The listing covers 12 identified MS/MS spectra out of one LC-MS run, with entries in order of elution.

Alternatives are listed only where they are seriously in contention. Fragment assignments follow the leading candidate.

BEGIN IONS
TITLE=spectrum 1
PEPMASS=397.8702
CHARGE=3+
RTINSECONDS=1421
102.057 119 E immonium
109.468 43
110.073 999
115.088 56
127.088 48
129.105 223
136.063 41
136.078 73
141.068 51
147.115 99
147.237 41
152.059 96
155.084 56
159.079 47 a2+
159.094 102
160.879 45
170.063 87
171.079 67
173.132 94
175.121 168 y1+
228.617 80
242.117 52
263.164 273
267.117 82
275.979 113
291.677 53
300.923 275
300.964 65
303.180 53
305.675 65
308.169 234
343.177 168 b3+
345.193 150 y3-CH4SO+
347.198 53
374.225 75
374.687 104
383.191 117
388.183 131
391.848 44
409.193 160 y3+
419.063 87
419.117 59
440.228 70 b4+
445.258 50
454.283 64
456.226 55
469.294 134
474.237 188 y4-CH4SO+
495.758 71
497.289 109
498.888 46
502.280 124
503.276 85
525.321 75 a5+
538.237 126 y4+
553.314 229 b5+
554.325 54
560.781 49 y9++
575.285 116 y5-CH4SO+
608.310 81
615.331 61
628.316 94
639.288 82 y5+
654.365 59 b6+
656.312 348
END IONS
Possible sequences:
1. ADRPITESM[Oxidation]R | 99%
Modifications: oxidation on M9
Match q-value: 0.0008
Taxon: Brochothrix thermosphacta
Observed mass: 1190.589 Da

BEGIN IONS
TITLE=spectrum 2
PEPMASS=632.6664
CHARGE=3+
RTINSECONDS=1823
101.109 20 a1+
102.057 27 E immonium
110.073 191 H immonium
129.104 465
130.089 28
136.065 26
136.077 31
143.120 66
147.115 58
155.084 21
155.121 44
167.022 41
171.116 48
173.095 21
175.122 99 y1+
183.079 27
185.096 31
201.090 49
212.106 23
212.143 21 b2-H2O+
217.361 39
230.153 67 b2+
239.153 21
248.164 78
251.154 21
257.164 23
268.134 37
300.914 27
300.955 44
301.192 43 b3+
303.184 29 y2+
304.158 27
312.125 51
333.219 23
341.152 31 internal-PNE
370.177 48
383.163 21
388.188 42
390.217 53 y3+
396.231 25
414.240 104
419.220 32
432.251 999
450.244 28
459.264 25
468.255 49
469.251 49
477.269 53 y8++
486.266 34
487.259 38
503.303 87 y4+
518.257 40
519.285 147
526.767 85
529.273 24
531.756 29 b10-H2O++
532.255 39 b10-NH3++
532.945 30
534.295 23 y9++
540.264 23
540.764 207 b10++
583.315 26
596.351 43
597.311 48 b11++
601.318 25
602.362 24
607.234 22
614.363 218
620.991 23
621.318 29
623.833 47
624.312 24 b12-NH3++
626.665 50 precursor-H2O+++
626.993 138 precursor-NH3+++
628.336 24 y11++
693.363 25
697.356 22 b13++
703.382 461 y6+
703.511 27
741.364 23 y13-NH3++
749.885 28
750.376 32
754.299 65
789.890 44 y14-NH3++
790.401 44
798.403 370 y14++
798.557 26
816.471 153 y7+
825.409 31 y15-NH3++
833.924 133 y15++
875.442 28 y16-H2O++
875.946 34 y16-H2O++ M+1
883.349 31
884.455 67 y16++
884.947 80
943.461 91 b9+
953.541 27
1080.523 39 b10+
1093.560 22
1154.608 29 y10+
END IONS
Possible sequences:
1. KTAPNETSNHIAELSQR | 99%
Modifications: none
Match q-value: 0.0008
Taxon: Brochothrix thermosphacta
Observed mass: 1894.977 Da

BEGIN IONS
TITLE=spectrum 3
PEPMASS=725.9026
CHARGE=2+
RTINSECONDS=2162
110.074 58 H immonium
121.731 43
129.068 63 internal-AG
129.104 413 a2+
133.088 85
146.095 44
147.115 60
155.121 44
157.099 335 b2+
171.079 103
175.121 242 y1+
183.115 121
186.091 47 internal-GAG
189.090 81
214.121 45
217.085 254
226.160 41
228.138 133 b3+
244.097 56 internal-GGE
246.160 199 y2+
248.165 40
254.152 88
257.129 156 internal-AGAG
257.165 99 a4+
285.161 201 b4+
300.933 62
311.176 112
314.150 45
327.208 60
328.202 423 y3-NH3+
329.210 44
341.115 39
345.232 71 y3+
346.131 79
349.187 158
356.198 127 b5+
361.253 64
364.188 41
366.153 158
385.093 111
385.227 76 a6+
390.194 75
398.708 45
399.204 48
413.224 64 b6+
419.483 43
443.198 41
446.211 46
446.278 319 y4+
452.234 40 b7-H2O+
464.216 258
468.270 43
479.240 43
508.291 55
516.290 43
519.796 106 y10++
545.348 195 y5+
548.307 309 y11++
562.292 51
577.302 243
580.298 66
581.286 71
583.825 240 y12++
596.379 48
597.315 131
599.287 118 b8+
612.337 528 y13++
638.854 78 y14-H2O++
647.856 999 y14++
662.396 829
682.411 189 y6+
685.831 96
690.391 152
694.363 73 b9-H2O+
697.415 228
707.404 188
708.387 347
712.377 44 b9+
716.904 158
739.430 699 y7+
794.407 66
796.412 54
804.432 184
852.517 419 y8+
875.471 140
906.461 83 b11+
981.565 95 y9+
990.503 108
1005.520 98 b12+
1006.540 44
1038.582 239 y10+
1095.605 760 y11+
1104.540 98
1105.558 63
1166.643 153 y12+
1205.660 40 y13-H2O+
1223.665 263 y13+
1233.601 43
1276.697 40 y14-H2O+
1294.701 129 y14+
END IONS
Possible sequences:
1. GVAGAGGEIGHVTVAR | 99%
Modifications: none
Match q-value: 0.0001
Taxon: Brochothrix thermosphacta
Observed mass: 1449.791 Da

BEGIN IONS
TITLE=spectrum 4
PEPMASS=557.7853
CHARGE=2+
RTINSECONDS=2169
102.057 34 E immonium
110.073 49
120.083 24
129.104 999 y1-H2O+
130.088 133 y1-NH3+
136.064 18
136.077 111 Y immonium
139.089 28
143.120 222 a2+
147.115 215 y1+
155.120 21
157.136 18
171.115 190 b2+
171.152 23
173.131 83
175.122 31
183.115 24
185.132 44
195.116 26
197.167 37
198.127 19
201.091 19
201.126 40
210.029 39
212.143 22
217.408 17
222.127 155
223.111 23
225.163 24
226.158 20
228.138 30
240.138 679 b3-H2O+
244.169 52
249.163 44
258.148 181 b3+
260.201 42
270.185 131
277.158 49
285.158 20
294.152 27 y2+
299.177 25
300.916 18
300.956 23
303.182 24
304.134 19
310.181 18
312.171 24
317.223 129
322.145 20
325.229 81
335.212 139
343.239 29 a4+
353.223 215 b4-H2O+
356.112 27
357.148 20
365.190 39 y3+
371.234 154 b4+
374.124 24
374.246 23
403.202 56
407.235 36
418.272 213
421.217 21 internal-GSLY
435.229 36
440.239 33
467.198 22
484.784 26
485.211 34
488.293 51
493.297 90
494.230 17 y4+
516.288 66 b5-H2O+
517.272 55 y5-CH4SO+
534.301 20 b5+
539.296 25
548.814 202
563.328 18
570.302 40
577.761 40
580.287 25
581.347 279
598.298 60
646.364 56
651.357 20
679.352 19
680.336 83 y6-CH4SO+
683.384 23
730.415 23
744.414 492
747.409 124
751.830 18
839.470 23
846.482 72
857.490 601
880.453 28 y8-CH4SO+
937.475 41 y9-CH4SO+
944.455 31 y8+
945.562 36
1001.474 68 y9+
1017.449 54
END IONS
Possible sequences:
1. LGSLYSEAM[Oxidation]K | 99%
Modifications: oxidation on M9
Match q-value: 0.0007
Taxon: Brochothrix thermosphacta
Observed mass: 1113.556 Da
Likely interfering peptide: VAVVTGSAGGLGK [z=2] - 270.185 is b3+, 317.223 is y3+, 374.246 is y4+, 646.364 is y8+, 747.409 is y9+, 846.482 is y10+

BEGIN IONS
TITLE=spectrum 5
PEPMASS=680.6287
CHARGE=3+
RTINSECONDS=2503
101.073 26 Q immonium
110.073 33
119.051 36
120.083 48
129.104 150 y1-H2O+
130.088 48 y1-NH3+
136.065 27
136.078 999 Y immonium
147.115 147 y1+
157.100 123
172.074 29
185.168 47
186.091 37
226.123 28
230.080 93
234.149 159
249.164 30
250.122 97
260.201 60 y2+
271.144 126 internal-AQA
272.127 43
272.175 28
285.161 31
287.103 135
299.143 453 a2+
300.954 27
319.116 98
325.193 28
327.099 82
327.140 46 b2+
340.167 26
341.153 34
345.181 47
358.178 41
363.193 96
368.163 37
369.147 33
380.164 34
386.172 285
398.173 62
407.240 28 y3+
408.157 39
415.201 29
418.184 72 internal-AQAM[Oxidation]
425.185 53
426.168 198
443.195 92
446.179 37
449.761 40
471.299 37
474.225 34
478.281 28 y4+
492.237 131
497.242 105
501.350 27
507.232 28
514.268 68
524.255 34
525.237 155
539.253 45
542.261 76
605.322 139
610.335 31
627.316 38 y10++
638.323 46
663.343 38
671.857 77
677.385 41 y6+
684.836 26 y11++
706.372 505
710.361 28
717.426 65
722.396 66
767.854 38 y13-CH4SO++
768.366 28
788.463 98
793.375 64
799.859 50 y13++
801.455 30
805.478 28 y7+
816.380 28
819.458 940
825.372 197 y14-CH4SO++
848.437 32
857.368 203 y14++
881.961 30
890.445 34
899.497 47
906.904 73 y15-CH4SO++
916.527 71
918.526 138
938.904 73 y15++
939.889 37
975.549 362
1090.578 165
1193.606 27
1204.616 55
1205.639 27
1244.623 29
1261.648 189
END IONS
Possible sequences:
1. YYDDDDM[Oxidation]WDKAQAM[Oxidation]LK | 90%
Modifications: oxidation on M7 and oxidation on M14
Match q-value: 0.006
Taxon: Brochothrix thermosphacta
Observed mass: 2038.864 Da

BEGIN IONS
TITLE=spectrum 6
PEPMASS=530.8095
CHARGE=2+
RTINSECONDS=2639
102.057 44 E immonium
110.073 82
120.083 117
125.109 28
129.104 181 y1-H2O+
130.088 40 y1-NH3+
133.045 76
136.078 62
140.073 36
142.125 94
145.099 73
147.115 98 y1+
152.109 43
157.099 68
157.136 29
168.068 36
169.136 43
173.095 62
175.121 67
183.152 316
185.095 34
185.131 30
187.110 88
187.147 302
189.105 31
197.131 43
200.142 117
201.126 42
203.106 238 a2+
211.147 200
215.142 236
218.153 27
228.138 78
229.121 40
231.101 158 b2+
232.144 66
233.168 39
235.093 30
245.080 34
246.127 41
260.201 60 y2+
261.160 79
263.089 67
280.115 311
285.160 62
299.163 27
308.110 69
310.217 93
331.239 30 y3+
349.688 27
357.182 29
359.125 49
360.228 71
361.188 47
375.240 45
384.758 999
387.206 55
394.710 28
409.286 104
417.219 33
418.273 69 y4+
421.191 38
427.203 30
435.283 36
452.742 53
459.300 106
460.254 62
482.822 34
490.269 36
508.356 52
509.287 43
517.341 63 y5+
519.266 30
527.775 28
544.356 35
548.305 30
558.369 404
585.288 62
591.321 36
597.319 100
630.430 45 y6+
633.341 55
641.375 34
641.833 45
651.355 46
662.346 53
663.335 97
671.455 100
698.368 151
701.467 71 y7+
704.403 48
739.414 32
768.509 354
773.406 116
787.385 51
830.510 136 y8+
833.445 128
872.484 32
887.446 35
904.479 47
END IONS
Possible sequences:
1. TEEAIVSALK | 90%
Modifications: none
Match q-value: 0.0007
Taxon: Brochothrix thermosphacta
Observed mass: 1059.604 Da
Likely interfering peptide: TANPWDLSR [z=2] - 173.095 is b2+, 175.121 is y1+, 375.240 is y3+, 490.269 is y4+, 773.406 is y6+, 887.446 is y7+

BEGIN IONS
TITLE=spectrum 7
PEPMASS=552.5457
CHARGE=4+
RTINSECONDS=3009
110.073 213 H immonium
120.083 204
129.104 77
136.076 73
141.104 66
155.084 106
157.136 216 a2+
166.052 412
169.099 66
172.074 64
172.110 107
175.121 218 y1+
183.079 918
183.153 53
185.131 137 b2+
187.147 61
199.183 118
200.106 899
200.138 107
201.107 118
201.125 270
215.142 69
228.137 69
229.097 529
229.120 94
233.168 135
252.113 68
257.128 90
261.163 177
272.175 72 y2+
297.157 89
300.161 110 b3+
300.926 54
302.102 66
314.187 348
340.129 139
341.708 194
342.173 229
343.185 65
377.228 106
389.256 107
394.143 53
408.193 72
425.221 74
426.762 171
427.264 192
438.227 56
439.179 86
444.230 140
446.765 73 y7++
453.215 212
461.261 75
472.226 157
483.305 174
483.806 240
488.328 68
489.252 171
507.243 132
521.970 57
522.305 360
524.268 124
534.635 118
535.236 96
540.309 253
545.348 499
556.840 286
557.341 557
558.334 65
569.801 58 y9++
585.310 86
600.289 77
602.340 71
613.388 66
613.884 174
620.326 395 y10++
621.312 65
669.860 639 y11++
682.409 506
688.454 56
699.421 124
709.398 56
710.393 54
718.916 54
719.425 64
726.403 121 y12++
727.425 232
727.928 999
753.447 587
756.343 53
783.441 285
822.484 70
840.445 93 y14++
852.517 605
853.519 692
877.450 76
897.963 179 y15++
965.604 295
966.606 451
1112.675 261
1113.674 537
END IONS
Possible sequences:
1. LADLDNNIVTMDRDIVHPR | 90%
Modifications: none
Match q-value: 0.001
Observed mass: 2206.154 Da
Likely interfering peptide: AQGGNIFIVAHGVTIR [z=3] - 200.106 is b2+, 257.128 is b3+, 389.256 is y3+, 488.328 is y4+, 545.348 is y5+, 682.409 is y6+, 753.447 is y7+, 852.517 is y8+, 965.604 is y9+, 1112.675 is y10+

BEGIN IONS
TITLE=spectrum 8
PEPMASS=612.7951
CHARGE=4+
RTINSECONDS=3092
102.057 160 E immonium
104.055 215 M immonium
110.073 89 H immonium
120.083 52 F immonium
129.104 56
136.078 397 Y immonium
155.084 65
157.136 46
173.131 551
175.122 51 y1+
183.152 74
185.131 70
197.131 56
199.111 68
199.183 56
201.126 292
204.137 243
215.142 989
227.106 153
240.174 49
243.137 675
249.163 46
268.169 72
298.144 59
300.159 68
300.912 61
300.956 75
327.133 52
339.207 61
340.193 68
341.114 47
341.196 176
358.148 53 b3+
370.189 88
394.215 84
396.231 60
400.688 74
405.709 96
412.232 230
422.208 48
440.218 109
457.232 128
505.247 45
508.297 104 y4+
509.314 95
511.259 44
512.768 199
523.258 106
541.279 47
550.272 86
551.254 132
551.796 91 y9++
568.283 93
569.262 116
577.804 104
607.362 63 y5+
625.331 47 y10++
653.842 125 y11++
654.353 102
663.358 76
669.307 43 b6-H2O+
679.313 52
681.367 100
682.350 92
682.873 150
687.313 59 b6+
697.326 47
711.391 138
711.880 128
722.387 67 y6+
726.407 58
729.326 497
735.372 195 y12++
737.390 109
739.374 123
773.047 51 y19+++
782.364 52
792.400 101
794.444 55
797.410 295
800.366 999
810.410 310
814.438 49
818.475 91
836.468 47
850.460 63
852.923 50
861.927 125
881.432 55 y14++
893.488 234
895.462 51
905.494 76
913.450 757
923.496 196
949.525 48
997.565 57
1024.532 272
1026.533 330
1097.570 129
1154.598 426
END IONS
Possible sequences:
1. MPELSEYEYGFHDKDVSVFR | 90%
Modifications: none
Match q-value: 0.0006
Taxon: Brochothrix thermosphacta
Observed mass: 2447.151 Da
Likely interfering peptide: IEGDGPIGAIIADSDAHGK [z=3] - 204.137 is y2+, 243.137 is b2+, 300.159 is b3+, 341.196 is y3+, 569.262 is b6+, 682.350 is b7+, 729.326 is y7+, 739.374 is b8+, 800.366 is y8+, 810.410 is b9+, 913.450 is y9+, 923.496 is b10+, 1026.533 is y10+, 1097.570 is y11+, 1154.598 is y12+

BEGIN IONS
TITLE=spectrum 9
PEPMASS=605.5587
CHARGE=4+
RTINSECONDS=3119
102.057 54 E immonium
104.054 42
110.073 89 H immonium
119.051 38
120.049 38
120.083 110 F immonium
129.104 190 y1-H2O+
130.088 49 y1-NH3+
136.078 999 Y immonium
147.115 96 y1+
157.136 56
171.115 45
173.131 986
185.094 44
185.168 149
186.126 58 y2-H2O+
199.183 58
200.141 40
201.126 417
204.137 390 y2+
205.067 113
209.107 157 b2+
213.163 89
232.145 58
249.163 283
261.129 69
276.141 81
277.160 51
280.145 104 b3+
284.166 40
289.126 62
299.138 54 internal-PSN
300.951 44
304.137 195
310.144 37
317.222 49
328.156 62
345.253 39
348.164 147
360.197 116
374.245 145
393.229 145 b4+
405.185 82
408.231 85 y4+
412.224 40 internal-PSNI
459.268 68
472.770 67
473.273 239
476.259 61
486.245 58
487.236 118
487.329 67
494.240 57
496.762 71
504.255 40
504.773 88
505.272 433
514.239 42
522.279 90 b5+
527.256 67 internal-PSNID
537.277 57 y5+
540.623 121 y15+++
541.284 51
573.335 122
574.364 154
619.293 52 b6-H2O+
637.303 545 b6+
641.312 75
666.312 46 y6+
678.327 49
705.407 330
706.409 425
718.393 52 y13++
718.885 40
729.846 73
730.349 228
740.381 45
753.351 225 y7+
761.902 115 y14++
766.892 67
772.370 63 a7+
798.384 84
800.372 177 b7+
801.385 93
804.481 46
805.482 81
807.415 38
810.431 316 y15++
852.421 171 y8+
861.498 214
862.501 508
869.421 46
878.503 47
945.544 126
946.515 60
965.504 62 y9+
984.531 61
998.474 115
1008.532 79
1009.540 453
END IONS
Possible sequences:
1. HAAIEDYPSNIDKIVSEEGFGK | 99%
Modifications: none
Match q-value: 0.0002
Taxon: Brochothrix thermosphacta
Observed mass: 2418.206 Da
Likely interfering peptide: SIM[Oxidation]GVMSLGIGK [z=2] - 201.126 is b2+, 317.222 is y3+, 348.164 is b3+, 374.245 is y4+, 405.185 is b4+, 487.329 is y5+, 504.255 is b5+, 574.364 is y6+, 705.407 is y7+, 804.481 is y8+, 861.498 is y9+, 1008.532 is y10+

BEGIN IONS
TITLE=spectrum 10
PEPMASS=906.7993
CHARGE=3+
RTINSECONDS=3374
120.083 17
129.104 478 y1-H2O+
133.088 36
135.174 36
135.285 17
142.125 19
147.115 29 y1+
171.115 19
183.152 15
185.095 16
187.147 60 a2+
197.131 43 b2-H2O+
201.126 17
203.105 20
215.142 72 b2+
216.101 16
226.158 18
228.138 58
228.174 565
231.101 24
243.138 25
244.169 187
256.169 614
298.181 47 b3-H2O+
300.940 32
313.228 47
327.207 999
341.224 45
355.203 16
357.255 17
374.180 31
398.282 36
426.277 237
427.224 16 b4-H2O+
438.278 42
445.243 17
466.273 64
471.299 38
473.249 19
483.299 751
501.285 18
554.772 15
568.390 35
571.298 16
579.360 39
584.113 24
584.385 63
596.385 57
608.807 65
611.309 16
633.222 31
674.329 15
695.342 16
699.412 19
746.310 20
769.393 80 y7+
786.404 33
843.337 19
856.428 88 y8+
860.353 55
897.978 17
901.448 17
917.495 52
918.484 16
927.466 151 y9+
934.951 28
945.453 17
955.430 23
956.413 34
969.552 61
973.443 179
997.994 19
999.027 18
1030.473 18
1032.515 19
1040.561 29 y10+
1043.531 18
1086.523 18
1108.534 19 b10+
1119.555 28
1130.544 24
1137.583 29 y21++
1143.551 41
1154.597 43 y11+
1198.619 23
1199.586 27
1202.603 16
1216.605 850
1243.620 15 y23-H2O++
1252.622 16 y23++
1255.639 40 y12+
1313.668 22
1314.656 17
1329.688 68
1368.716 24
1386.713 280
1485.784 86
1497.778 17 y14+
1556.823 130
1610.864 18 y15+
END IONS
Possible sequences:
1. ITTESTM[Oxidation]NTILELTNIASPTGHTEK | 90%
Modifications: oxidation on M7
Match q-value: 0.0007
Observed mass: 2717.376 Da

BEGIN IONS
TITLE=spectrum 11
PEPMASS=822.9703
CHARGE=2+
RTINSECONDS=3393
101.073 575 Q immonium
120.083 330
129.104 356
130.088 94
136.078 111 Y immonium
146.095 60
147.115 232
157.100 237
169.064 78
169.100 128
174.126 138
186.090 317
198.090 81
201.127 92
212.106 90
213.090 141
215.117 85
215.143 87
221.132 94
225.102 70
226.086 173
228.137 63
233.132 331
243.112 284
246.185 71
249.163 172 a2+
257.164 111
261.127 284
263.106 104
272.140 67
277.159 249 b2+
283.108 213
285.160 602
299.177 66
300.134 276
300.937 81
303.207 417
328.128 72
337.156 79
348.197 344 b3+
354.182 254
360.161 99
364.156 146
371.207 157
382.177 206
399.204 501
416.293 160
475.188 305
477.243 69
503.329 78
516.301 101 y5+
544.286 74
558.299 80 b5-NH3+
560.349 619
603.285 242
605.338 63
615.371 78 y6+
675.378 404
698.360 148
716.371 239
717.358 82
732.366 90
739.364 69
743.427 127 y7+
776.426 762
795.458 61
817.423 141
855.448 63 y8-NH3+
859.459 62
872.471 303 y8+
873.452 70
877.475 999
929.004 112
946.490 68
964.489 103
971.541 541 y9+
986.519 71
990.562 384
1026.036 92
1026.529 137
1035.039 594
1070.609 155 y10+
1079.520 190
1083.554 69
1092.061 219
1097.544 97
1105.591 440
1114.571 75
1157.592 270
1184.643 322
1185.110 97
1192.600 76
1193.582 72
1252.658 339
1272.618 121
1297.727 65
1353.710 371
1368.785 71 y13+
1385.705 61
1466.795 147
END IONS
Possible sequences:
1. LYALNVVEQVNGGLR | 90%
Modifications: none
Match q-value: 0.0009
Taxon: Brochothrix thermosphacta
Observed mass: 1643.926 Da
Likely interfering peptide: VGQNPDFDKLTFDLTTDGSIGVK [z=3] - 147.115 is y1+, 157.100 is b2+, 246.185 is y2+, 285.160 is b3+, 303.207 is y3+, 399.204 is b4+, 416.293 is y4+, 503.329 is y5+, 560.349 is y6+, 675.378 is y7+, 776.426 is y8+, 877.475 is y9+, 990.562 is y10+, 1105.591 is y11+, 1114.571 is b10+, 1252.658 is y12+, 1353.710 is y13+, 1466.795 is y14+

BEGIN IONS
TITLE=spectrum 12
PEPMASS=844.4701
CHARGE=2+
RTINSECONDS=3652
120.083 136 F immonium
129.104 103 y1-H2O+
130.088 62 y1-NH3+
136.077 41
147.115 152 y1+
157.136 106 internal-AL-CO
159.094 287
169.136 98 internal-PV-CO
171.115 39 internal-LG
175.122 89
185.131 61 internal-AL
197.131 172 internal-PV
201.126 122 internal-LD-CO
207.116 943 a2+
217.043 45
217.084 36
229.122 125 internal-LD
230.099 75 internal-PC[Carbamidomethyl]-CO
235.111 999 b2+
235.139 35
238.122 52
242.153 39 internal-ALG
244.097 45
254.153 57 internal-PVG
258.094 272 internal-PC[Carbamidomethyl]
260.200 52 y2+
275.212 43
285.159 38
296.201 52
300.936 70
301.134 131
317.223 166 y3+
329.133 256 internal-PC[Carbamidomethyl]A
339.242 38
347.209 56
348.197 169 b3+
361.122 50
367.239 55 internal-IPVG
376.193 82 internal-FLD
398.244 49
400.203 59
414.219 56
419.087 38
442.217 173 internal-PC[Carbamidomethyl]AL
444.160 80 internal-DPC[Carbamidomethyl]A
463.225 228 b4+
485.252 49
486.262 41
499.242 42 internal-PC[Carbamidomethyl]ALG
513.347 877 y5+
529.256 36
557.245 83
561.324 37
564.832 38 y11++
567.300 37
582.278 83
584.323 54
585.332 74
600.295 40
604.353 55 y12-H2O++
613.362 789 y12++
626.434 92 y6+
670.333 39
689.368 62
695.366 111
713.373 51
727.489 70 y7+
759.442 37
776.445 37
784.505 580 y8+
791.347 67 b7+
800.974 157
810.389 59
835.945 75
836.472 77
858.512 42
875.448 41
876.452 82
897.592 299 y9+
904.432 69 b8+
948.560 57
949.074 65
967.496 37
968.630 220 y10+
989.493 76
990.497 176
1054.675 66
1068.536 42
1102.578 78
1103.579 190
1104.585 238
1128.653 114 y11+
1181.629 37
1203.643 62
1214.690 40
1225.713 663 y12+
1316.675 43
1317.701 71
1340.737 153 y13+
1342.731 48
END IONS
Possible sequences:
1. SFLDPC[Carbamidomethyl]ALGTIPVGLK | 99%
Modifications: carbamidomethylation on C6
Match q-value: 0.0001
Observed mass: 1686.926 Da

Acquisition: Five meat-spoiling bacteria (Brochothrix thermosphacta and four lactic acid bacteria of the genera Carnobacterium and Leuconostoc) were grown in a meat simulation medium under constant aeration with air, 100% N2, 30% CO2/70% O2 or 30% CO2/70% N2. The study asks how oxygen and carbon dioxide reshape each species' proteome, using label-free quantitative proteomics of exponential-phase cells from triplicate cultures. The sample: material: bacterial cells; medium: meat simulation medium; time: exponential growth phase. Cleavage enzyme: trypsin. MS instrument: Q Exactive HF-X | fragmentation: HCD.